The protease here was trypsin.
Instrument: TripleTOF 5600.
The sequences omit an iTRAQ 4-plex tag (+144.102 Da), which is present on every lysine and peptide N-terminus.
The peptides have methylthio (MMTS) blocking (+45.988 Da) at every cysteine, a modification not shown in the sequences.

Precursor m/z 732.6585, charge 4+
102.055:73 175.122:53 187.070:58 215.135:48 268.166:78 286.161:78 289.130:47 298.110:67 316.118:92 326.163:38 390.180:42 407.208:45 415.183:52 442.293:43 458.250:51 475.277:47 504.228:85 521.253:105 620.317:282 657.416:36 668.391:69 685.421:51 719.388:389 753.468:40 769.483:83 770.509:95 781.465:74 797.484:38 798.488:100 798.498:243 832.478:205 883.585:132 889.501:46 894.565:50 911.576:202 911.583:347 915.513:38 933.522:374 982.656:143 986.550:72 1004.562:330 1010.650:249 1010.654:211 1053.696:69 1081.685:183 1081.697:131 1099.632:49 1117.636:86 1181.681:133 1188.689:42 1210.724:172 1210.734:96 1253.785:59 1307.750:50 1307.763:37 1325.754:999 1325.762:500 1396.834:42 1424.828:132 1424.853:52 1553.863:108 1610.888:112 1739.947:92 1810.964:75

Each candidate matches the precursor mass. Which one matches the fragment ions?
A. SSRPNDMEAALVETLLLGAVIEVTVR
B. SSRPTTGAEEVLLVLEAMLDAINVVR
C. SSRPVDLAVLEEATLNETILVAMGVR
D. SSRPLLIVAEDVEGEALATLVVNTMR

Candidate D.

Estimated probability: 99%
Peak identities:
m/z 1325.754: b(11)
m/z 719.388: y(6)
m/z 933.522: y(8)
m/z 1004.562: y(9)
m/z 620.317: y(5)
m/z 1010.650: b(8)
m/z 798.498: b(6)
m/z 832.478: y(7)
m/z 911.576: b(7)
m/z 1081.685: b(9)
m/z 1210.724: b(10)
m/z 982.656: a(8)
m/z 883.585: a(7)
m/z 1424.828: b(12)
m/z 1610.888: b(14)
m/z 1553.863: b(13)
m/z 521.253: y(4)
m/z 1739.947: b(15)
m/z 1117.636: y(10)
m/z 504.228: y(4)-NH3
m/z 1810.964: b(16)
m/z 781.465: b(6)-NH3
m/z 102.055: imm(E)
m/z 986.550: y(9)-H2O
m/z 1053.696: a(9)
m/z 668.391: b(5)-NH3
m/z 187.070: EG internal
m/z 175.122: y(1)
m/z 415.183: VAED internal
m/z 458.250: b(3)-NH3
m/z 685.421: b(5)
m/z 1307.750: b(11)-H2O
m/z 894.565: b(7)-NH3
m/z 1099.632: y(10)-H2O
m/z 289.130: y(2)-NH3
m/z 475.277: b(3)
m/z 407.208: y(3)
m/z 390.180: y(3)-NH3
m/z 1188.689: y(11)
m/z 1396.834: a(12)
m/z 915.513: y(8)-H2O
m/z 657.416: a(5)